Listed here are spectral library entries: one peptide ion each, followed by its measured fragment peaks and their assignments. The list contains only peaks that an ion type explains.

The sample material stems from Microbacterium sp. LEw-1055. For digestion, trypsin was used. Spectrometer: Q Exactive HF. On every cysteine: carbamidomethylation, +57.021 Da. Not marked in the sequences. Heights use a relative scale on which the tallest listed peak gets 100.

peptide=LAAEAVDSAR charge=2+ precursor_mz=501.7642
72.082	27	V immonium
86.097	100	L/I immonium
102.055	5	E immonium
112.087	4	R-NH3 immonium
115.086	4	internal-AA-CO
143.081	5	internal-AA
157.133	50	a2
158.092	6	y1-NH3
173.092	5	internal-AE-CO
175.119	29	y1
185.129	41	b2
201.087	16	internal-AE
256.164	6	b3
272.125	6	internal-AAE
333.188	14	y3
448.213	7	y4
547.283	13	y5
618.315	23	y6
818.395	13	y8
889.438	5	y9
P(correct): 99%

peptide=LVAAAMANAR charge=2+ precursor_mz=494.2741
72.081	34	V immonium
86.097	100	L/I immonium
115.087	5	internal-AA-CO
143.082	11	internal-AA
143.118	8	internal-VA-CO
158.092	2	y1-NH3
171.113	3	internal-VA
175.119	14	y1
185.165	67	a2
213.160	29	b2
214.120	7	internal-AAA
242.150	2	internal-VAA
284.196	9	b3
360.200	2	y3
431.234	8	y4
562.275	9	y5
633.317	12	y6
704.349	8	y7
775.386	33	y8
P(correct): 99%

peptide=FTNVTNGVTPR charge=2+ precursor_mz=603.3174
87.056	21	N immonium
120.081	100	F immonium
175.119	5	y1
186.124	22	internal-NV-CO
214.118	4	internal-NV
216.098	9	internal-TN
221.128	23	a2
231.112	15	b2-H2O
249.123	13	b2
255.145	14	y2-NH3
272.171	16	y2
345.157	17	b3-H2O
363.165	9	b3
373.220	12	y3
529.308	16	y5
643.351	16	y6
744.399	57	y7
843.466	10	y8
957.510	20	y9
P(correct): 99%

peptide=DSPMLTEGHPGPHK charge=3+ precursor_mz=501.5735
104.054	7	M immonium
110.072	100	H immonium
129.102	23	y1-H2O
130.086	16	y1-NH3
147.113	12	y1
175.071	50	a2
203.067	6	b2
381.223	7	y3
389.193	18	internal-HPGP
438.245	7	y4
535.297	56	y5
729.377	5	y7
959.472	7	y9
P(correct): 99%